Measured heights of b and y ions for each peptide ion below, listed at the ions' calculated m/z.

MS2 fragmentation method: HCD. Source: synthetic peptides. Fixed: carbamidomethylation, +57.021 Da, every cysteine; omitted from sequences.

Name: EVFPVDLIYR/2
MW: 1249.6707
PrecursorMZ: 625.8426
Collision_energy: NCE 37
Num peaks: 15
175.1190 14 y1
229.1183 34 b2
338.1823 9 y2
376.1867 1 b3
438.2529 24 y7++
451.2664 11 y3
473.2395 1 b4
511.7871 2 y8++
564.3504 48 y4
572.3079 2 b5
679.3774 65 y5
778.4457 39 y6
875.4985 100 y7
1022.5670 22 y8
1121.6354 1 y9

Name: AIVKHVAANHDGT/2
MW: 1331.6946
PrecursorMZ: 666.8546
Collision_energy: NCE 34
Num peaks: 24
185.1284 100 b2
284.1969 25 b3
292.1139 3 y3
412.2918 4 b4
429.1729 41 y4
461.2123 31 y9++
521.3013 14 b10++
525.2598 19 y10++
543.2158 19 y5
549.3508 11 b5
574.7940 19 y11++
578.8147 61 b11++
607.3254 16 b12++
614.2529 20 y6
631.3360 6 y12++
648.4191 26 b6
685.2900 62 y7
719.4563 16 b7
784.3584 43 y8
790.4934 11 b8
921.4173 81 y9
1041.5952 4 b10
1049.5123 21 y10
1148.5807 11 y11

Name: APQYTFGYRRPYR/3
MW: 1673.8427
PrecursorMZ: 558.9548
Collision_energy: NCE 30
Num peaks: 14
169.0972 16 b2
175.1190 8 y1
297.1557 4 b3
435.2350 7 y3
460.2191 3 b4
484.2647 1 y7++
557.7989 8 y8++
608.3227 27 y9++
620.8147 3 b10++
669.3411 4 b11++
689.8544 83 y10++
750.8727 3 b12++
753.8837 100 y11++
802.4100 20 y12++

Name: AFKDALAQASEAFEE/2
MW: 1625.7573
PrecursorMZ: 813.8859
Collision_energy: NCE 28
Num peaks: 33
148.0604 35 y1
219.1128 39 b2
347.2078 7 b3
359.2001 2 b7++
423.2294 7 b8++
424.1714 83 y3
458.7480 14 b9++
462.2347 27 b4
495.2086 27 y4
502.2640 6 b10++
533.2719 47 b5
566.7853 35 b11++
602.3038 47 b12++
624.2512 15 y5
646.3559 100 b6
675.8381 14 b13++
704.8332 5 y13++
711.2832 20 y6
717.3930 75 b7
740.3594 15 b14++
778.3674 2 y14++
782.3203 22 y7
845.4516 61 b8
910.3788 21 y8
916.4887 46 b9
981.4160 20 y9
1003.5208 18 b10
1094.5000 3 y10
1132.5634 40 b11
1203.6005 82 b12
1350.6688 52 b13
1408.6591 6 y13
1479.7114 7 b14

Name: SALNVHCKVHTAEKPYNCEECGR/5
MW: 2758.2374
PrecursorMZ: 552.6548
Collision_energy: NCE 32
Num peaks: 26
159.0764 97 b2
175.1190 11 y1
232.1404 23 y2
272.1605 4 b3
392.1711 58 y3
405.6471 11 y6++
521.2137 61 y4
584.2473 25 y14+++
592.7266 40 y9++
650.2562 44 y5
656.7741 16 y10++
713.3119 38 y17+++
721.2953 9 y11++
724.3592 8 b13++
756.8139 22 y12++
758.9982 100 y18+++
792.0211 23 y19+++
807.3378 54 y13++
810.2869 49 y6
830.0353 23 y20+++
875.8672 24 y14++
924.3298 29 y7
989.4489 9 y16++
1069.4642 10 y17++
1087.3932 8 y8
1184.4459 42 y9

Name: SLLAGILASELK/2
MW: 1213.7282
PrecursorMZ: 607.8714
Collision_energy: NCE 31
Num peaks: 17
147.1128 7 y1
201.1234 87 b2
260.1969 8 y2
314.2074 53 b3
385.2445 10 b4
389.2395 4 y3
442.2660 9 b5
476.2715 15 y4
507.8133 5 y10++
547.3086 27 y5
555.3501 4 b6
564.3553 1 y11++
660.3926 44 y6
773.4767 14 y7
830.4982 100 y8
901.5353 96 y9
1014.6194 49 y10

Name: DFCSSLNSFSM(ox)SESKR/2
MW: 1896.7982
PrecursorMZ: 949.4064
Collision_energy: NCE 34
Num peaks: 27
175.1190 69 y1
263.1026 67 b2
303.2139 15 y2
390.2459 48 y3
423.1333 100 b3
494.2318 4 y8++
510.1653 13 b4
519.2885 11 y4
594.7693 9 y10++
597.1973 10 b5
606.3206 41 y5
651.3113 6 y11++
694.8274 11 y12++
710.2814 11 b6
738.3434 13 y13++
753.3560 13 y6
818.3587 36 y14++
824.3243 4 b7
840.3880 59 y7
891.8929 9 y15++
911.3564 5 b8
987.4564 34 y8
1074.4884 45 y9
1188.5314 70 y10
1301.6155 22 y11
1388.6475 14 y12
1475.6794 10 y13

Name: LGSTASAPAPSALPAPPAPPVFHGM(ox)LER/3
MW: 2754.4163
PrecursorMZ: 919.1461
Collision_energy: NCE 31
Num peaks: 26
171.1128 1 b2
175.1190 4 y1
258.1448 1 b3
417.2456 1 y3
453.2185 2 y7++
551.2791 7 y9++
564.2810 2 y4
599.8055 100 y10++
621.3025 5 y5
635.3240 4 y11++
683.8505 23 y12++
685.3515 16 b8
758.3614 4 y6
767.8954 17 y14++
853.4414 23 b10
905.4298 5 y7
951.9984 4 y18++
1036.0433 7 y20++
1101.5510 8 y9
1198.6038 23 y10
1221.6473 13 b14
1269.6409 3 y11
1366.6936 21 y12
1389.7373 4 b16
1534.7834 22 y14
1557.8271 3 b18

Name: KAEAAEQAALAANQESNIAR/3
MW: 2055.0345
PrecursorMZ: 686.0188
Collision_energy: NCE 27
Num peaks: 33
175.1190 18 y1
200.1394 11 b2
246.1561 26 y2
329.1819 6 b3
359.2401 7 y3
400.2009 41 b8++
409.2118 13 y7++
435.7194 34 b9++
466.2332 14 y8++
471.2562 21 b5
473.2831 16 y4
492.2614 37 b10++
527.7800 35 b11++
537.2703 7 y10++
560.3151 71 y5
563.2986 9 b12++
593.8124 10 y11++
600.2988 9 b6
684.3493 17 b14++
689.3577 100 y6
728.3574 8 b7
799.3945 35 b8
817.4163 61 y7
870.4316 79 b9
931.4592 76 y8
941.4687 9 b19++
983.5156 38 b10
1002.4963 66 y9
1054.5527 28 b11
1073.5334 49 y10
1125.5898 17 b12
1186.6174 10 y11
1239.6328 9 b13

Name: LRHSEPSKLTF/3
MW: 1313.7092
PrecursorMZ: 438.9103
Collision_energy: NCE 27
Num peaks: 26
166.0863 34 y1
204.1293 11 b3++
247.6453 27 b4++
267.1339 20 y2
270.1924 11 b2
312.1666 100 b5++
346.7025 75 y6++
360.6930 8 b6++
380.2180 1 y3
404.2090 2 b7++
407.2514 35 b3
468.2565 13 b8++
494.2834 21 b4
508.3130 7 y4
523.2693 2 y9++
524.7985 19 b9++
575.3224 14 b10++
595.3450 24 y5
601.3198 2 y10++
623.3260 57 b5
692.3978 77 y6
720.3787 1 b6
807.4108 5 b7
821.4404 1 y7
908.4724 1 y8
935.5057 2 b8

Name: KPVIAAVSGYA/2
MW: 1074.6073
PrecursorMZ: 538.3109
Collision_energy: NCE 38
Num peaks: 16
226.1550 9 b2
253.1183 53 y2
255.1759 1 b5++
290.6945 5 b6++
310.1397 3 y3
325.2234 18 b3
383.7447 3 b8++
397.1718 3 y4
412.2554 3 b9++
438.3075 19 b4
509.3446 25 b5
580.3817 100 b6
679.4501 43 b7
766.4822 12 b8
823.5036 77 b9
986.5670 4 b10

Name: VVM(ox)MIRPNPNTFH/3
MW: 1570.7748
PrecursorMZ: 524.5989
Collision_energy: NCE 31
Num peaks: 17
156.0768 100 y1
199.1441 29 b2
303.1452 20 y2
308.1479 2 y5++
346.1795 15 b3
404.1928 5 y3
413.6957 2 y7++
477.2200 2 b4
491.7463 7 y8++
518.2358 3 y4
548.2883 21 y9++
613.8086 51 y10++
615.2885 11 y5
687.3263 72 y11++
736.8605 14 y12++
826.3842 7 y7
982.4854 2 y8

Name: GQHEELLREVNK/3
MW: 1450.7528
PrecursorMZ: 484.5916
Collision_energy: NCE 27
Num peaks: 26
147.1128 9 y1
186.0873 16 b2
261.1557 3 y2
323.1462 6 b3
323.1876 1 y5++
347.6614 1 b6++
360.2242 1 y3
379.7296 1 y6++
436.2716 4 y7++
452.1888 3 b4
482.2540 3 b8++
489.2667 1 y4
500.7929 7 y8++
546.7753 13 b9++
565.3142 28 y9++
581.2314 4 b5
596.3094 10 b10++
633.8437 100 y10++
653.3309 16 b11++
694.3155 3 b6
758.4519 1 y6
807.3995 1 b7
871.5359 1 y7
1000.5786 3 y8
1092.5432 1 b9
1129.6212 2 y9

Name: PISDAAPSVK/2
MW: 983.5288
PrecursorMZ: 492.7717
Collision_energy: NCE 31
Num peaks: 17
147.1128 5 y1
211.1441 23 b2
246.1812 3 y2
298.1761 5 b3
333.2133 1 y3
413.2031 5 b4
430.2660 40 y4
444.2453 1 y9++
501.3031 6 y5
555.2773 5 b6
572.3402 15 y6
652.3301 1 b7
687.3672 9 y7
739.3621 1 b8
774.3992 100 y8
838.4305 1 b9
887.4833 18 y9